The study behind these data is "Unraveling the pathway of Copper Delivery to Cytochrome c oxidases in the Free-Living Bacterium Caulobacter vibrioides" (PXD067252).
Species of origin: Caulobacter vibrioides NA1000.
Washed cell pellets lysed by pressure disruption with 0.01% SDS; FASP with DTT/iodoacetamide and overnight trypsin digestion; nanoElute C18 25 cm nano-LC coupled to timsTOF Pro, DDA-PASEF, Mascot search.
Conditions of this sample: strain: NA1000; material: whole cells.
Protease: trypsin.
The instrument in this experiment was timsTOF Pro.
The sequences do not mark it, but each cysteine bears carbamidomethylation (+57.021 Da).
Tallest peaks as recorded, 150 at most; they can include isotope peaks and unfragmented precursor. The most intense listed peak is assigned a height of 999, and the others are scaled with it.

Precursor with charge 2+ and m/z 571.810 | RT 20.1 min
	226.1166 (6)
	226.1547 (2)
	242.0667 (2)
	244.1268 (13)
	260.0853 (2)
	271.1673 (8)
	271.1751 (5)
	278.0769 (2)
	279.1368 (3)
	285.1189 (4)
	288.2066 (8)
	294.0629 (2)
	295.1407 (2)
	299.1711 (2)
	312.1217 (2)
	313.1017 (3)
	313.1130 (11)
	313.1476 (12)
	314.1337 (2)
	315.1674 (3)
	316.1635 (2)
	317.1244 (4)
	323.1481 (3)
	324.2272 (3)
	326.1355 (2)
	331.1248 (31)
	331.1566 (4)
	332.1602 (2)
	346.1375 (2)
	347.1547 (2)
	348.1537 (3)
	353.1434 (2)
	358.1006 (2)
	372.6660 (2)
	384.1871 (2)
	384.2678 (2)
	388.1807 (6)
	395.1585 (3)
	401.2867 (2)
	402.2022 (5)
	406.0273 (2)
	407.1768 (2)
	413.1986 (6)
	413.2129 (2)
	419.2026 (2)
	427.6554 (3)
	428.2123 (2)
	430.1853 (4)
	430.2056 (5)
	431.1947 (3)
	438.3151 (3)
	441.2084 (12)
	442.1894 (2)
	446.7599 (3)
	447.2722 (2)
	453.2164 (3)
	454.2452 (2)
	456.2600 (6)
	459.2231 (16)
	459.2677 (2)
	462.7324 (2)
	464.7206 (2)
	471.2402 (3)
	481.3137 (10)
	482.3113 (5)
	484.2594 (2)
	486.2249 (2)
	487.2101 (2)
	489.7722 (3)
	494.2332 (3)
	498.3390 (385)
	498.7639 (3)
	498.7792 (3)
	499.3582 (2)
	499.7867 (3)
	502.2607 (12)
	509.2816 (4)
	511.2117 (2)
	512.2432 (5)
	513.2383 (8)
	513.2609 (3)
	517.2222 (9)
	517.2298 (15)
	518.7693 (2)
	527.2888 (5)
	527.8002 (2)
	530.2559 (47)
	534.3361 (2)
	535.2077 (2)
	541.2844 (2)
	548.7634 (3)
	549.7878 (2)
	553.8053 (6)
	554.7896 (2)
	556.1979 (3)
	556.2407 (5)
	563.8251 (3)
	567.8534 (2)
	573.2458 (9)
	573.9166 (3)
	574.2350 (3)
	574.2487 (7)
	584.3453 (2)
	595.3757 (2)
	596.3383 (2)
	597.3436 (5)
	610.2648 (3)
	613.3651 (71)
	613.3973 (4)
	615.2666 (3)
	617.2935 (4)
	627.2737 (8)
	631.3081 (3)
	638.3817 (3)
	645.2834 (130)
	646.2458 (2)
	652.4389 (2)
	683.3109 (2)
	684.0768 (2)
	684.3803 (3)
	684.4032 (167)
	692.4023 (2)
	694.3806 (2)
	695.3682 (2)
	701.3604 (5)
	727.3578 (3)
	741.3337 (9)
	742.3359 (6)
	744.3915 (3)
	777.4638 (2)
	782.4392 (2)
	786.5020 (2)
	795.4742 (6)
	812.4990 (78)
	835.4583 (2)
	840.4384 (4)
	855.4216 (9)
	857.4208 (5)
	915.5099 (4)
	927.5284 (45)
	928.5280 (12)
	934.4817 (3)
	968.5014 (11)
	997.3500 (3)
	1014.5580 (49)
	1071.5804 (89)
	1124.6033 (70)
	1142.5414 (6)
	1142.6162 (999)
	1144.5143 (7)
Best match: AGSDKADPLIR
Reliability: confident
PTMs: none | Chemical formula: C48H83N15O17 | Share of listed intensity explained: 83% | Bond coverage: 10 of 10 | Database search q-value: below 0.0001
Peak assignments:
244.1268  DK internal
260.0853  GSD internal
271.1751  y2-NH3
288.2066  y2
313.1130  b4-H2O
315.1674  DKA internal
323.1481  b7^2
324.2272  PLI internal
331.1248  b4
388.1807  GSDK internal
401.2867  y3
428.2123  b9^2
441.2084  b5-H2O
442.1894  b5-NH3
459.2231  b5
481.3137  y4-NH3
498.3390  y4
498.7792  y9-H2O^2
502.2607  a6
512.2432  b6-H2O
527.2888  y10-H2O^2
530.2559  b6
596.3383  y5-NH3
613.3651  y5
627.2737  b7-H2O
645.2834  b7
684.4032  y6
795.4742  y7-NH3
812.4990  y7
855.4216  b9
927.5284  y8
928.5280  y8+i
968.5014  b10
1014.5580  y9
1071.5804  y10
1142.6162  precursor